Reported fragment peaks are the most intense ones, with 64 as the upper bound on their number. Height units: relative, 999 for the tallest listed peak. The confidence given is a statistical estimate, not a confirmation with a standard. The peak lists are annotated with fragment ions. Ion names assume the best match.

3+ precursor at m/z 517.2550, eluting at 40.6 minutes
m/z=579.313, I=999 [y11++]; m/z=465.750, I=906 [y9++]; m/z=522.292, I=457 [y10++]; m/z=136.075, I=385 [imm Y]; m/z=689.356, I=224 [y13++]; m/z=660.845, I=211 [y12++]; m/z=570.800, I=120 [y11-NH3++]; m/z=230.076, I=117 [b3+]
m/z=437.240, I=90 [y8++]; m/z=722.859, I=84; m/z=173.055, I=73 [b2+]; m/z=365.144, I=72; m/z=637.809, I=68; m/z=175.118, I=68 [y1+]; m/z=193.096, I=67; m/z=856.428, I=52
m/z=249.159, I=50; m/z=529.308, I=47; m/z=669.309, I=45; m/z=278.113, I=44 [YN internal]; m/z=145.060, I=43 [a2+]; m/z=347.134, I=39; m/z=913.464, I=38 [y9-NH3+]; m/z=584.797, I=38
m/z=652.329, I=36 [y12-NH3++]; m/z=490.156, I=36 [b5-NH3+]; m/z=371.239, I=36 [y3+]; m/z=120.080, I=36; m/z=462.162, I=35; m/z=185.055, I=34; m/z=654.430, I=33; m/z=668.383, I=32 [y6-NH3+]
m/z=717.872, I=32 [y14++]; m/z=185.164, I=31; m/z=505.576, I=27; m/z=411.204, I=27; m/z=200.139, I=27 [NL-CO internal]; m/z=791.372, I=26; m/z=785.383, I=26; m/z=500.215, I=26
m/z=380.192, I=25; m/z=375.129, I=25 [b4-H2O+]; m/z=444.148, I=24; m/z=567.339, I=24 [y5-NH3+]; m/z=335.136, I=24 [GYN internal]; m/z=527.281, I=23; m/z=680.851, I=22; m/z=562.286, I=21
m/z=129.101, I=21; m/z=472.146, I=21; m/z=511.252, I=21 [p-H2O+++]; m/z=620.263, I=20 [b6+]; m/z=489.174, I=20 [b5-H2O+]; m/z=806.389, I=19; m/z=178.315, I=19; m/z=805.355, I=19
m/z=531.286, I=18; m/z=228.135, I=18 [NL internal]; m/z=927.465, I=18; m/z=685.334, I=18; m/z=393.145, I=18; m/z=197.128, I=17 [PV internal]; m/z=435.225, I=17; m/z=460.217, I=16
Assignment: DGGYNLGGMTGRPVR, 0.99
Modified residues: none
Formula: C64H104N22O21S
Theoretical neutral mass: 1548.7467 Da
Matched intensity: 78%
Cleavages seen: 9 of 14
Residues whose order the peaks leave open: G8-R12, P13-V14

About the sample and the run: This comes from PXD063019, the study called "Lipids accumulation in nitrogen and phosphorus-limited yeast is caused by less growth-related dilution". Species in the dataset: Yarrowia lipolytica and Rhodotorula toruloides. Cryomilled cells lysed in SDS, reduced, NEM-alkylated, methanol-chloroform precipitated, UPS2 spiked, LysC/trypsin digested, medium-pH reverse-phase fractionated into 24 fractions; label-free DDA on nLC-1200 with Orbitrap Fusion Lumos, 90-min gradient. Cleavage enzyme: trypsin. Fragmentation technique: HCD.